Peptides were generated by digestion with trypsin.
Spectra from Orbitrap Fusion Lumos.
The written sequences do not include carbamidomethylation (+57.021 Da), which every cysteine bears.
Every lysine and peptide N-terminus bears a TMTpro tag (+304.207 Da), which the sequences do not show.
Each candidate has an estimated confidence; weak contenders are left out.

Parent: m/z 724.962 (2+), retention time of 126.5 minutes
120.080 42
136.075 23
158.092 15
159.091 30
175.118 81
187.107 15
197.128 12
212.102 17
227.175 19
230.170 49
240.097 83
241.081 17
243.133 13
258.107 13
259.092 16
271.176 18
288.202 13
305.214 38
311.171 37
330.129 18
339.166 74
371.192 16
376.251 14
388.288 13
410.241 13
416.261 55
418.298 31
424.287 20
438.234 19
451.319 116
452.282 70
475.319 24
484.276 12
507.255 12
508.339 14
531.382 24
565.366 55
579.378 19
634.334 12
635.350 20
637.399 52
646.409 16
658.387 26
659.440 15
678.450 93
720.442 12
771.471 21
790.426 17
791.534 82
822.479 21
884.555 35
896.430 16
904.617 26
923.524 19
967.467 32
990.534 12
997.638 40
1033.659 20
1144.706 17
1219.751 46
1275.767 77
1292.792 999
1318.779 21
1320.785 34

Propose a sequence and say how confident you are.
1) FILILEQIR: 99%

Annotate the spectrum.
120.080 imm(F), 158.092 y1-17, 175.118 y1, 271.176 y2-17, 288.202 y2, 305.214 intact tag, 371.192 LEQ internal, 416.261 y3, 424.287 a1, 452.282 b1, 484.276 ILEQ internal, 565.366 b2, 658.387 y5, 678.450 b3, 771.471 y6, 791.534 b4, 884.555 y7, 904.617 b5, 997.638 y8, 1033.659 b6